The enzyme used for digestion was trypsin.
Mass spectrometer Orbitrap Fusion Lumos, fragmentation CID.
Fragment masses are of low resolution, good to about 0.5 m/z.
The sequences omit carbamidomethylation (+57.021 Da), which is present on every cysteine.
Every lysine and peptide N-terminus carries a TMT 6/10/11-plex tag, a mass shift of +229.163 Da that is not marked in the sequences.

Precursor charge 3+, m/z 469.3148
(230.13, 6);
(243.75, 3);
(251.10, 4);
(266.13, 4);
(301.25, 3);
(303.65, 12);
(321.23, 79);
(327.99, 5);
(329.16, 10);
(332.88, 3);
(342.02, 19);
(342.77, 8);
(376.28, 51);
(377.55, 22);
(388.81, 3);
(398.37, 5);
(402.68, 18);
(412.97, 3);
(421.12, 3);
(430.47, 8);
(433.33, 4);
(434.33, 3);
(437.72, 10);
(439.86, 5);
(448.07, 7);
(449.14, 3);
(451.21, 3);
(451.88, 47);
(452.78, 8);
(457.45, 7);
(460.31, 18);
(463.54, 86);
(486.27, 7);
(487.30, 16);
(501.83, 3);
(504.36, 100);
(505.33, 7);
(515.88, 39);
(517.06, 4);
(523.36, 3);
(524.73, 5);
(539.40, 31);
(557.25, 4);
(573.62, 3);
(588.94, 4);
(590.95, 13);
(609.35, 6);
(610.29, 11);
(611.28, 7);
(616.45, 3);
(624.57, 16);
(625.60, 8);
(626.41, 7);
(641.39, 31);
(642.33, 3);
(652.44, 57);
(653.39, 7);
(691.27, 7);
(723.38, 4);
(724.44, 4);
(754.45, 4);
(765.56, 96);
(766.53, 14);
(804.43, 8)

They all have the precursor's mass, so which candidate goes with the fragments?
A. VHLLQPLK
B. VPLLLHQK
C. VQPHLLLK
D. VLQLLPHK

VPLLLHQK, option B. Series b and y, matched ions: 4 for A, 13 for B, 9 for C and 6 for D.

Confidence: 99%
Explained peaks: 376.28: y1, 504.36: y2, 641.39: y3, 321.23: y3^2, 754.45: y4, 377.55: y4^2, 329.16: b1, 652.44: b4, 765.56: b5, 451.88: b6^2, 515.88: b7^2, 487.30: y2-NH3, 301.25: a1, 398.37: a2, 539.40: b3 or y7^2, 463.54: precursor-H2O^3, 505.33: y2 M+1, 642.33: y3 M+1, 653.39: b4 M+1, 766.53: b5 M+1